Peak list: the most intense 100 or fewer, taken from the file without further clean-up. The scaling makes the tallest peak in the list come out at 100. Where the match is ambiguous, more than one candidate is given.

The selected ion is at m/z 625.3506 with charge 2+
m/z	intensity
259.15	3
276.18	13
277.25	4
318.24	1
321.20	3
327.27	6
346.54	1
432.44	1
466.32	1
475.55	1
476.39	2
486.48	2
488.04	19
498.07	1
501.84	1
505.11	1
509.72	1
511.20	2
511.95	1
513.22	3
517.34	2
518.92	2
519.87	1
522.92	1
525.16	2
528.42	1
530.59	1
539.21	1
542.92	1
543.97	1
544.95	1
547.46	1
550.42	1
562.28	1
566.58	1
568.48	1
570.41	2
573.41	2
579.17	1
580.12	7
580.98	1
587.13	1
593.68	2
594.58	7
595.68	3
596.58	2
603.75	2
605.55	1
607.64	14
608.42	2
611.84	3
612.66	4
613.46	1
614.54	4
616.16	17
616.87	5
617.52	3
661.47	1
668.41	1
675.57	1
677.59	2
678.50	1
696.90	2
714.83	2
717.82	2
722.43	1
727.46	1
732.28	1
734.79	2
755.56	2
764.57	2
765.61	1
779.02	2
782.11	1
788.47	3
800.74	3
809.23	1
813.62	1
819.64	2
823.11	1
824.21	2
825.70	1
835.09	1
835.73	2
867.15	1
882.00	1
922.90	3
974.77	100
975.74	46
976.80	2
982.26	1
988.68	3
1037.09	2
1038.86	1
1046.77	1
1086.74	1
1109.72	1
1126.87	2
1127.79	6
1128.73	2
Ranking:
1) FQPLSFVNLGK 0.75
2) something else 0.25
Precursor neutral mass: 1248.687 Da
Identified fragments: 259.15 b2-NH3, 276.18 b2, 488.04 y9^2, 513.22 y5-NH3, 573.41 b5, 616.16 precursor-H2O^2, 677.59 y6, 678.50 y6 13C, 764.57 y7, 765.61 y7 13C, 974.77 y9, 975.74 y9 13C

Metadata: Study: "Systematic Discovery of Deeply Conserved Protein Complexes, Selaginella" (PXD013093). Sampled organism(s): Selaginella moellendorffii. Sample conditions: run type: fraction series; material: green tissue; extract: native protein extract, size exclusion chromatography; fraction: SEC fraction 03. For digestion, trypsin was used. The instrument was Orbitrap Fusion Lumos. Expect fragment mass errors of up to 0.5 m/z.